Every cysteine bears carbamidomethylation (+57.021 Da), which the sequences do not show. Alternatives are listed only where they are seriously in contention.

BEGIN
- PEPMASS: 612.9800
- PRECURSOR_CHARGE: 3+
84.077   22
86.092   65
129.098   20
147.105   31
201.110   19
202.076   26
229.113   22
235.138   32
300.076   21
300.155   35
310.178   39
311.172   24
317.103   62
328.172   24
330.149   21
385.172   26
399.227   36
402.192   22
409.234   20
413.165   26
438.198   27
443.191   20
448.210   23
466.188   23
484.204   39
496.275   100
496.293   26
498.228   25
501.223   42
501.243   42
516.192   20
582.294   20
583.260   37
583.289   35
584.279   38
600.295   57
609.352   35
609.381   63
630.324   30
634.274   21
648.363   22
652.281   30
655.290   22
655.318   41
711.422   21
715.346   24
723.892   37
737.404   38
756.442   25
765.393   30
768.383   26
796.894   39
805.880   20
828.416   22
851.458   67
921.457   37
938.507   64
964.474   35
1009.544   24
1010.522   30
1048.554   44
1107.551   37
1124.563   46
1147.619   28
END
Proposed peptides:
1. SNDLAVLDASNQISVYK | high, 99%
Mods: none
Elemental formula: C79H129N21O29
Calculated mass: 1835.9265 Da
Error: -4.5 ppm
Cleavages seen: 10 of 16
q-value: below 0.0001
Precursor neutral mass: 1835.918 Da
Ion assignments:
310.18,y_2
496.28,y_4
609.35,y_5
851.46,y_7
938.51,y_8
1009.54,y_9
1124.56,y_10
317.10,b_3
501.22,b_5
600.30,b_6
828.42,b_8
921.46,y_8-NH3
1107.55,y_10-NH3
413.17,b_4-NH3
484.20,b_5-NH3
582.29,b_6-H2O
300.16,internal DLA

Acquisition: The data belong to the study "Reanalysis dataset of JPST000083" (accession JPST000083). The analysed material came from Homo sapiens. Deep proteome profiling of a human induced pluripotent stem cell line by single-shot LC-MS/MS on a two-meter monolithic silica C18 capillary column without prefractionation. there are no experimental groups. Sample conditions: strain: 414C2 induced pluripotent stem cell line; material: cells. Digestion of the proteins employed trypsin. MS/MS acquired on TripleTOF 5600.